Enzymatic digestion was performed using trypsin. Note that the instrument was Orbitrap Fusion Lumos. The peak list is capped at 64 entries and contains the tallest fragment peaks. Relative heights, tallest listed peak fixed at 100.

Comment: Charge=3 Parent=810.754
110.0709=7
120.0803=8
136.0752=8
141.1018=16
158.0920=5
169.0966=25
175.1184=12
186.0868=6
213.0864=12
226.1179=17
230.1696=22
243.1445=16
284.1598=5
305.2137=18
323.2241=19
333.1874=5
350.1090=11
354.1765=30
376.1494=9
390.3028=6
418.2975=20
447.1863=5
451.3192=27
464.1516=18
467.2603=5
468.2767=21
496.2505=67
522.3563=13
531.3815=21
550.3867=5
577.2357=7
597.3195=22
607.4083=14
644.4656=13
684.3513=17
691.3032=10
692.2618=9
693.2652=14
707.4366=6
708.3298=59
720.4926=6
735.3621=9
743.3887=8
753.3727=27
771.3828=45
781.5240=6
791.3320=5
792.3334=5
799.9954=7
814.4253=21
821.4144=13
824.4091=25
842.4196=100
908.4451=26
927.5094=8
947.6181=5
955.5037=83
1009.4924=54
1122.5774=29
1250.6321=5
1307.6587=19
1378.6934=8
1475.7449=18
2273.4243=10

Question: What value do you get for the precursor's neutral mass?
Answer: Subtract 1.00728 from the m/z and multiply the result by 3: 2429.240 Da.

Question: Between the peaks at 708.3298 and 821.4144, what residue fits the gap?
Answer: The gap amounts to 113.0846; the matching residue is leucine or isoleucine (L/I) at residue mass 113.0841.

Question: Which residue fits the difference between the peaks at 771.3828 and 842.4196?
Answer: The peaks are 71.0368 apart, matching alanine (A) with residue mass 71.0371.

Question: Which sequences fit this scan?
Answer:
  (tmtpro)-YESSALPAGQLTSLPDYASR, probability 0.99

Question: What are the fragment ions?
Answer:
175.12	y1
333.19	y3
496.25	y4
708.33	y6
821.41	y7
908.45	y8
1009.49	y9
1122.58	y10
1250.63	y11
1307.66	y12
1378.69	y13
1475.74	y14
468.28	b1
597.32	b2
684.35	b3
771.38	b4
842.42	b5
955.50	b6
158.09	y1-NH3
691.30	y6-NH3
753.37	b4-H2O
824.41	b5-H2O
743.39	a4
814.43	a5
927.51	a6
141.10	internal-PA-CO
169.10	internal-PA
186.09	internal-GQ
213.09	internal-PD
226.12	internal-PAG
354.18	internal-PAGQ
376.15	internal-PDY
447.19	internal-PDYA
467.26	internal-PAGQL
136.08	immonium Y
305.21	whole tag